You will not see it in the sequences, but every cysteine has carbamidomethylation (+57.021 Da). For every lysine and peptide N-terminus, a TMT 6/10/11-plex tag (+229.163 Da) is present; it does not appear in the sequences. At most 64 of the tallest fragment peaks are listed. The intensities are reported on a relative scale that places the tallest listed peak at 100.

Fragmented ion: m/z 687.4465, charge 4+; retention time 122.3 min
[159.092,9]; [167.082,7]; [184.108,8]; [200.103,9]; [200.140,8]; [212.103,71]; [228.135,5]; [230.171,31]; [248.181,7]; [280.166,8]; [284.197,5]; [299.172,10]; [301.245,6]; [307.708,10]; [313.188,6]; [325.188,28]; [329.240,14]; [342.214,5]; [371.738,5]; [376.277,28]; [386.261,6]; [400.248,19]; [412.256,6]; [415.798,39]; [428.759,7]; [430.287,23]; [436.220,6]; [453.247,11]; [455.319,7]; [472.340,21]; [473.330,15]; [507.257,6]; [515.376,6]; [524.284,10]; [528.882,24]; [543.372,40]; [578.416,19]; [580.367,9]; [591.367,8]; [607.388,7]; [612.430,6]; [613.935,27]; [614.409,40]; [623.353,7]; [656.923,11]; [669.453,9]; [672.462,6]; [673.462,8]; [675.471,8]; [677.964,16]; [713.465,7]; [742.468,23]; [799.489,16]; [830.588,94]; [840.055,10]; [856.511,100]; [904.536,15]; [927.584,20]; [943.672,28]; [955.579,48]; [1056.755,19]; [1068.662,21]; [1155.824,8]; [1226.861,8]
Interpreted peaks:
b7 856.511
y3 830.588
int(PN) 212.103
b8 955.579
b3 543.372
b4 614.409
y3^2 415.798
whole tag 230.171
y4 943.672
y1 376.277
int(LPN) 325.188
y7^2 613.935
y5^2 528.882
b5 742.468
b2 430.287
y4^2 472.340
b9 1068.662
a8 927.584
y6^2 578.416
y5 1056.755
b6 799.489
y8^2 677.964
b1 329.240
int(PNIQ) 453.247
int(PNIQA) 524.284
y11^2 840.055
int(QAV) 299.172
int(AQ) 200.103
y8-NH3^2 669.453
y7 1226.861
y6 1155.824
int(NI-CO) 200.140
int(PN-CO) 184.108
int(PNIQAV) 623.353
int(PK) 455.319
int(IAQ) 313.188
int(IQAV) 412.256
a1 301.245
a3 515.376
int(AVL) 284.197
int(NI) 228.135
Suggested sequence: VTIAQGGVLPNIQAVLLPKK
Estimated confidence: secure
Other candidates: none in contention
Matched intensity: 83%
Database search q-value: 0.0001
Neutral mass: 2745.757 Da
Stretches of unproven order: P10-I12, P18-K19

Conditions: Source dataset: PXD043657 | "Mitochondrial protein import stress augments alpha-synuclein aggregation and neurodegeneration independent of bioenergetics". Species sampled: Mus musculus. Sample details: material: spinal cord, Triton X-100 insoluble fraction; extract: 0.5% Triton X-100 insoluble fraction. Proteins were cut into peptides with trypsin. Instrument for these spectra: Orbitrap Fusion Lumos.